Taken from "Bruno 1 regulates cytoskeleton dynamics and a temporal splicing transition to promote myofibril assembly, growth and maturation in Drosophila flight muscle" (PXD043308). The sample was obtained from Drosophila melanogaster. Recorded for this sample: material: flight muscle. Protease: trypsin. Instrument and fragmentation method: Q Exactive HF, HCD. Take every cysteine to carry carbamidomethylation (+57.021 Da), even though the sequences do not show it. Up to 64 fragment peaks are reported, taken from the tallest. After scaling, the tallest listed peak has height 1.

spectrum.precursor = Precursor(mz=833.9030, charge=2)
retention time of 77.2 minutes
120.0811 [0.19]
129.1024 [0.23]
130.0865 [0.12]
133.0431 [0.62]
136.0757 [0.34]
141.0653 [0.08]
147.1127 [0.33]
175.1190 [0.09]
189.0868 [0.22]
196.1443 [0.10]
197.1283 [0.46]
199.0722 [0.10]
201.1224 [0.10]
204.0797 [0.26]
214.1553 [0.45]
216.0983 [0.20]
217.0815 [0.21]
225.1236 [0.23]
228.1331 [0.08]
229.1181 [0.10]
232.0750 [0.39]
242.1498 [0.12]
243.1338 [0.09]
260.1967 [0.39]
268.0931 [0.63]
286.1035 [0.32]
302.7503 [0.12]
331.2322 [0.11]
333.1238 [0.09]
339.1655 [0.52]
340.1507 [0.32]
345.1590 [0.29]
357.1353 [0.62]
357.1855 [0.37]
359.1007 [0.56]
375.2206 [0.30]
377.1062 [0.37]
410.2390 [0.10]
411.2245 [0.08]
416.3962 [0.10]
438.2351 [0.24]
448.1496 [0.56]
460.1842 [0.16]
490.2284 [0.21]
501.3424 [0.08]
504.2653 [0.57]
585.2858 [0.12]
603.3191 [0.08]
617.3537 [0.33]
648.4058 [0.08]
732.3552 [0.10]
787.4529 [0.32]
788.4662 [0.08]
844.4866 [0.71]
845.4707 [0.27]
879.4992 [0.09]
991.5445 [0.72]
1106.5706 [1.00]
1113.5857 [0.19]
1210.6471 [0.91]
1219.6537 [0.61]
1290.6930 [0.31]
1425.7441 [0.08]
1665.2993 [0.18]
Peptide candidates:
- DTCALDFGGLIEDLK (very strong, 99%)
Formula: C72H115N17O26S
Monoisotopic mass: 1665.7920 Da
Explained intensity: 51%
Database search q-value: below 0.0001
Neutral mass: 1665.791 Da
Stretches of unproven order: D1-T2, F7-G8, G9-L10
Annotated peaks: {"120.0811": "Imm-F", "129.1024": "y1-18", "130.0865": "y1-17", "133.0431": "Imm-C(cam)", "147.1127": "y1", "189.0868": "a2", "199.0722": "b2-18", "201.1224": "int(LD-28)", "204.0797": "int(CA-28)", "217.0815": "b2", "225.1236": "int(IE-18)", "228.1331": "int(GGL)", "229.1181": "int(LD)", "232.0750": "int(CA)", "243.1338": "int(IE)", "260.1967": "y2", "333.1238": "int(TCA)", "345.1590": "int(CAL)", "359.1007": "b3-18", "375.2206": "y3", "448.1496": "b4", "460.1842": "int(CALD)", "504.2653": "y4", "617.3537": "y5", "787.4529": "y7", "991.5445": "y9", "1106.5706": "y10", "1219.6537": "y11", "1290.6930": "y12"}